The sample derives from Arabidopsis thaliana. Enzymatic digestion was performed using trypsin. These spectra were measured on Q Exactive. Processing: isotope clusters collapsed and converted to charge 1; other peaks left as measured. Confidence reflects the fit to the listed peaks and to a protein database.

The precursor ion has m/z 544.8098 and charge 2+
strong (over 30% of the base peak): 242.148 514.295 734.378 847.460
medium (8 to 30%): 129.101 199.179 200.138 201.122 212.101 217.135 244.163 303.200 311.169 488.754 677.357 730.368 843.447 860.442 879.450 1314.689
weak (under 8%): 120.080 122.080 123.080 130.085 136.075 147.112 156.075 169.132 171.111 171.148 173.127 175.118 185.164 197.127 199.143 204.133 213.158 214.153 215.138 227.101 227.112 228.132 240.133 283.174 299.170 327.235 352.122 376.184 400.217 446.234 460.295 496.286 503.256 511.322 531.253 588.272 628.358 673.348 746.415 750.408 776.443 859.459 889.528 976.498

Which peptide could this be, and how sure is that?
#1 AGIIGYPNVGK 99%

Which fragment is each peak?
y1 = 147.112 | y2 = 204.133 | y3 = 303.200 | y5 = 514.295 | y6 = 677.357 | y7 = 734.378 | y8 = 847.460 | b3 = 242.148 | y1-H2O = 129.101 | y1-NH3 = 130.085 | y4-NH3 = 400.217 | a3 = 214.153 | int GI = 171.111 | int PN = 212.101 | int PNV = 311.169 | imm(Y) = 136.075

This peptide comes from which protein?
DAR GTPase 3, chloroplastic (DGP3, Q8H1F6), residues 216 to 226 (not unique: other genes encoding it, 1).